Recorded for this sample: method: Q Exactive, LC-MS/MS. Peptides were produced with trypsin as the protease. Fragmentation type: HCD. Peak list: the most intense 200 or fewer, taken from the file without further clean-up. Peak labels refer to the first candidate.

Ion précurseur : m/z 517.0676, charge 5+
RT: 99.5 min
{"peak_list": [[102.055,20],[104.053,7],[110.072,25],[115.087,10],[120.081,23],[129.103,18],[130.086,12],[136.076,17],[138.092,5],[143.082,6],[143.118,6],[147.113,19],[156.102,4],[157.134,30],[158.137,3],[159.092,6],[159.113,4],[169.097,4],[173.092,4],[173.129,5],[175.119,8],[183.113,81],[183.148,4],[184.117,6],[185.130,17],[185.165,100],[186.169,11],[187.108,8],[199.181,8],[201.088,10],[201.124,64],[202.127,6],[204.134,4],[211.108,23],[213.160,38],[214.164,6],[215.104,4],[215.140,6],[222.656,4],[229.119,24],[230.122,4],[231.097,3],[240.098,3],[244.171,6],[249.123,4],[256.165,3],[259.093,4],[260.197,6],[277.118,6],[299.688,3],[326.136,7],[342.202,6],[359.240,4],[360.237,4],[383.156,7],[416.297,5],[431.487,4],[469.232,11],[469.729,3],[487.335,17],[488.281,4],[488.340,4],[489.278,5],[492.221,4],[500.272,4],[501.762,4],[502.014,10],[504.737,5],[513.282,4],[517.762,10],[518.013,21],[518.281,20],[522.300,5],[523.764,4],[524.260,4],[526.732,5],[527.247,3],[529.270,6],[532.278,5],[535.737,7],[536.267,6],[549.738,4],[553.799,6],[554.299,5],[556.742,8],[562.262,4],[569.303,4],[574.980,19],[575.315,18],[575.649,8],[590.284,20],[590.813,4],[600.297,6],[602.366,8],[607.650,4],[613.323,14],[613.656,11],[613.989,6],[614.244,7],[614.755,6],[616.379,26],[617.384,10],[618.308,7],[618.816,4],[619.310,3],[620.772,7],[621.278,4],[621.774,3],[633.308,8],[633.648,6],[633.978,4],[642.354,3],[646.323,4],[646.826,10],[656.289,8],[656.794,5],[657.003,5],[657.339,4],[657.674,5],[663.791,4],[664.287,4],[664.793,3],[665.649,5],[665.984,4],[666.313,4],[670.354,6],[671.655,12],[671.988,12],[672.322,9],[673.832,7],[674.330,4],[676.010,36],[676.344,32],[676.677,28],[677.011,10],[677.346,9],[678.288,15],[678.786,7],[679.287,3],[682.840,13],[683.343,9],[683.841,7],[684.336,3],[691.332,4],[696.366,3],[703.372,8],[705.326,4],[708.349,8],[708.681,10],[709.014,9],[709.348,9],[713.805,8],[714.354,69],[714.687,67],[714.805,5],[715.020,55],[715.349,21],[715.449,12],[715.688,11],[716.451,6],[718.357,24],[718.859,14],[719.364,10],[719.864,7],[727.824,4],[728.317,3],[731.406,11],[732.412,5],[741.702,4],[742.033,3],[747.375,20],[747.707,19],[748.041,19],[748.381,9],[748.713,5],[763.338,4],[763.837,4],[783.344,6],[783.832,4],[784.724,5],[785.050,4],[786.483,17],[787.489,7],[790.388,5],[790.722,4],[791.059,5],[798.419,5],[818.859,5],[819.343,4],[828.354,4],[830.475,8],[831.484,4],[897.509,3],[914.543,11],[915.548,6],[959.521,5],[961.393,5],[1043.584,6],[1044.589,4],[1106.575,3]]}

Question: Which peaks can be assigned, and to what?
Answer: 147.113 -> y1 +K | 416.297 -> y3 +IR | 487.335 -> y4 +A | 244.171 -> y4++ | 616.379 -> y5 +E | 715.449 -> y6 +V | 786.483 -> y7 +A | 914.543 -> y8 +Q | 1043.584 -> y9 +E | 522.300 -> y9++ | 574.980 -> y15+++ | 657.003 -> y17+++ +MD | 676.010 -> y18+++ +G | 714.354 -> y19+++ +D | 747.375 -> y20+++ +V | 790.388 -> y21+++ +E | 213.160 -> b2 +IV | 342.202 -> b3 +E | 613.323 -> b6 +VDG | 129.103 -> y1-H2O | 130.086 -> y1-NH3 | 299.688 -> y5-H2O++ | 897.509 -> y8-NH3 | 185.165 -> a2 | 102.055 -> imm(E) | 104.053 -> imm(M) | 110.072 -> imm(H) | 186.169 -> a2 M+1 | 214.164 -> b2 M+1 | 488.340 -> y4 M+1 | 575.315 -> y15+++ M+1 | 575.649 -> y15+++ M+2 | 617.384 -> y5 M+1 | 657.339 -> y17+++ M+1 | 657.674 -> y17+++ M+2 | 676.344 -> y18+++ M+1 | 676.677 -> y18+++ M+2 | 677.011 -> y18+++ M+3 | 714.687 -> y19+++ M+1 | 715.020 -> y19+++ M+2 | 715.349 -> y19+++ M+3 | 716.451 -> y6 M+1 | 747.707 -> y20+++ M+1 | 748.041 -> y20+++ M+2 | 748.381 -> y20+++ M+3 | 787.489 -> y7 M+1 | 790.722 -> y21+++ M+1 | 791.059 -> y21+++ M+2 | 915.548 -> y8 M+1 | 1044.589 -> y9 M+1

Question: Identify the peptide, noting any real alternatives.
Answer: {"IVEVDGMDLRDASHEQAVEAIRK": "99%"}

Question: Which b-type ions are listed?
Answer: b2, b3 and b6.

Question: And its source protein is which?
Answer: Multiple PDZ domain protein (MPDZ, O75970), residues 1208 to 1230.

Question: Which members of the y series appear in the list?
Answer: y1, y3, y4, y5, y6, y7, y8, y9, y15, y17, y18, y19, y20 and y21.

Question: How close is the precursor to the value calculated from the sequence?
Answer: Error in ppm: +1.9 (calculated m/z 517.0666).